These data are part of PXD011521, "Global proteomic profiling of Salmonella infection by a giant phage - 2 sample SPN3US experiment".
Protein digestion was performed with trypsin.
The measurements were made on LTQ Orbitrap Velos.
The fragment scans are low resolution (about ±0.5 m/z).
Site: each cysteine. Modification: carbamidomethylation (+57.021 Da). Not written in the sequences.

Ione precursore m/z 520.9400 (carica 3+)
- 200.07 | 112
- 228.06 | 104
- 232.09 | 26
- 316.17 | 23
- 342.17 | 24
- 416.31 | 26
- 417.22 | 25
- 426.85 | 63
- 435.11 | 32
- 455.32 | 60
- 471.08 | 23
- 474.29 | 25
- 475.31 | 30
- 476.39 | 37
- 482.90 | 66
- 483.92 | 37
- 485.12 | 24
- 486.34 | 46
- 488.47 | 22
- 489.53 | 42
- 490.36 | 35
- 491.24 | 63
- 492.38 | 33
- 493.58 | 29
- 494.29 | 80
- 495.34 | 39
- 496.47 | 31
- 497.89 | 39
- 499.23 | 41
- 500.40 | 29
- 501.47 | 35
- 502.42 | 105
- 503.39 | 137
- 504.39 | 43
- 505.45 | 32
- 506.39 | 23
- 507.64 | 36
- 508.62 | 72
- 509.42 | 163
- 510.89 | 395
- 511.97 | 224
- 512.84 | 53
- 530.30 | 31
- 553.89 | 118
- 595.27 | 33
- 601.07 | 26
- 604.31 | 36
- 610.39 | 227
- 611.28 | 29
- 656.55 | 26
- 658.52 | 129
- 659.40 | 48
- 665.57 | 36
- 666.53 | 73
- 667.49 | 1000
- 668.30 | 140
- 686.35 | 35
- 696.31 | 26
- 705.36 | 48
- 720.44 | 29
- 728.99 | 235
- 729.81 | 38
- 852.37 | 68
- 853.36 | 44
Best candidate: NLNIKPGQTTFDGR (99%)
Theoretical neutral mass: 1559.8056 Da; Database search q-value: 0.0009
Fragment matches: 232.09 -> y2 | 494.29 -> y4 | 595.27 -> y5 | 696.31 -> y6 | 553.89 -> y10^2 | 610.39 -> y11^2 | 667.49 -> y12^2 | 228.06 -> b2 | 342.17 -> b3 | 455.32 -> b4 | 658.52 -> y12-H2O^2 | 200.07 -> a2